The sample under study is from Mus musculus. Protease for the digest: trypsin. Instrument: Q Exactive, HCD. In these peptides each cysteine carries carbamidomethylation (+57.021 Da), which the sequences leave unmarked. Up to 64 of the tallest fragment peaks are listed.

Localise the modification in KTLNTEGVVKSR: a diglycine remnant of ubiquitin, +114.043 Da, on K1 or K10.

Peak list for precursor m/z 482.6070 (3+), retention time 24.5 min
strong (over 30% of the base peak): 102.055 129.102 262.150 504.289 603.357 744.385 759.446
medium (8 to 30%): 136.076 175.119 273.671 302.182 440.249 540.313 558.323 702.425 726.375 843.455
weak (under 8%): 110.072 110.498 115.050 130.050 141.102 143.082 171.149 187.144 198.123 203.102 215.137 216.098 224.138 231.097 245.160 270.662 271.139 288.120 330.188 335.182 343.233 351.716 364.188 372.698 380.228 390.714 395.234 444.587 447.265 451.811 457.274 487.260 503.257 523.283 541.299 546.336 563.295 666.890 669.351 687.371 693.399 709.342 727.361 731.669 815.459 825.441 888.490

Fits K10, not K1: y3 at 504.289, y4 at 603.357 and y6 at 759.446. The modified site is K10, giving KTLNTEGVVK[GG]SR.

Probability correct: 0.99
What each peak is: 603.357 y4; 504.289 y3; 759.446 y6; 744.385 b7; 262.150 y2; 102.055 E immonium; 302.182 y4 2+; 843.455 b8; 558.323 b5; 540.313 b5-H2O; 175.119 y1; 702.425 y5; 440.249 b4-NH3; 726.375 b7-H2O; 727.361 b7-NH3; 335.182 b6-H2O 2+; 541.299 b5-NH3; 372.698 b7 2+; 888.490 y7; 457.274 b4; 825.441 b8-H2O; 687.371 b6; 351.716 y5 2+; 187.144 internal TL-CO; 669.351 b6-H2O; 215.137 internal TL; 231.097 internal TE; 203.102 internal TE-CO; 487.260 y3-NH3; 815.459 a8; 216.098 internal NT; 343.233 b3; 288.120 internal TEG; 380.228 y6 2+; 364.188 b7-NH3 2+; 270.662 b5-H2O 2+